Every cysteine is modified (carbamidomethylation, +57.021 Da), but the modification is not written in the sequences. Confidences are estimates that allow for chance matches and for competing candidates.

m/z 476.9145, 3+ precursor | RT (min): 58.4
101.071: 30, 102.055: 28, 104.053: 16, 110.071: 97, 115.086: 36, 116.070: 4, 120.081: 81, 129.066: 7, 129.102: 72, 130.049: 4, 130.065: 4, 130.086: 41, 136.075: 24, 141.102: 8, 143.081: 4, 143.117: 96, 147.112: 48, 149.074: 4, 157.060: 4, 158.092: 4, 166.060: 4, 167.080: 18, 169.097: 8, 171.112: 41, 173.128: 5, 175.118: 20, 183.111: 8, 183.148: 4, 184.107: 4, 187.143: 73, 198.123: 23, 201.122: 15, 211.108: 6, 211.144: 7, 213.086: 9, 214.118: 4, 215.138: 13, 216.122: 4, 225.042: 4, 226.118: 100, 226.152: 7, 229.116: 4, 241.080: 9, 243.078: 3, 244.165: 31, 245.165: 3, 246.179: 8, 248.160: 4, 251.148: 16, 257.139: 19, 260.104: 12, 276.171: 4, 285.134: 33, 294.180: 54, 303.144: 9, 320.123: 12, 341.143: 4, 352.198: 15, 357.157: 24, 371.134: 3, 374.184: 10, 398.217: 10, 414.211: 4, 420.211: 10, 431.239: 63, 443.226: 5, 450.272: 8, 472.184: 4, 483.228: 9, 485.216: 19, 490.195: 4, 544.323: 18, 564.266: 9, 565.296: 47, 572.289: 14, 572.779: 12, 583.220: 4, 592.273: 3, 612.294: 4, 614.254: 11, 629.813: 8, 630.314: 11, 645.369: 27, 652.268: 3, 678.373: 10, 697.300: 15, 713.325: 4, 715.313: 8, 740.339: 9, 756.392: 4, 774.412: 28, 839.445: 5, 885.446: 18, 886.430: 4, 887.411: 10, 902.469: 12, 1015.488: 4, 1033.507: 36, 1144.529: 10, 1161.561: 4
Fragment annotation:
147.112  y1
294.180  y2
431.239  y3
216.122  y3++
544.323  y4
645.369  y5
774.412  y6
902.469  y7
1033.507  y8
1161.561  y9
629.813  y10++
420.211  y10+++
171.112  b2
129.102  y1-H2O
130.086  y1-NH3
276.171  y2-H2O
414.211  y3-NH3
885.446  y7-NH3
443.226  y7-NH3++
572.779  y9-NH3++
143.117  a2
141.102  internal AP-CO
169.097  internal AP
187.143  internal TI-CO
198.123  internal PQ-CO
215.138  internal TI
226.118  internal PQ
251.148  internal IH
257.139  internal HF-CO
260.104  internal QM
285.134  internal HF
352.198  internal TIH
357.157  internal PQM
398.217  internal IHF
485.216  internal PQMQ
490.195  internal MQET
614.254  internal PQMQE
101.071  imm. Q
102.055  imm. E
104.053  imm. M
110.071  imm. H
120.081  imm. F
630.314  y10++ 13C
Likeliest peptide: VAPQMQETIHFK [secure, 99%]
Elemental formula: C64H101N17O18S | Calculated mass: 1427.7231 Da | Precursor error: -1.0 ppm | Matched intensity: 72% | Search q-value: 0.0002 | Protein match: RRBP1 (MEDL_53555, A0A8S3U668) | Residues: 157-168 | Organism: Mytilus edulis | Precursor neutral mass: 1427.722 Da

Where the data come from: In terms of species, the sample is from Mytilus edulis. The sample: material: digestive gland mitochondria; extract: phosphoprotein enrichment; treatment: hypoxia-reoxygenation (10 min anoxia, 15 min reoxygenation). The protease used was trypsin. The instrument in this experiment was Q Exactive.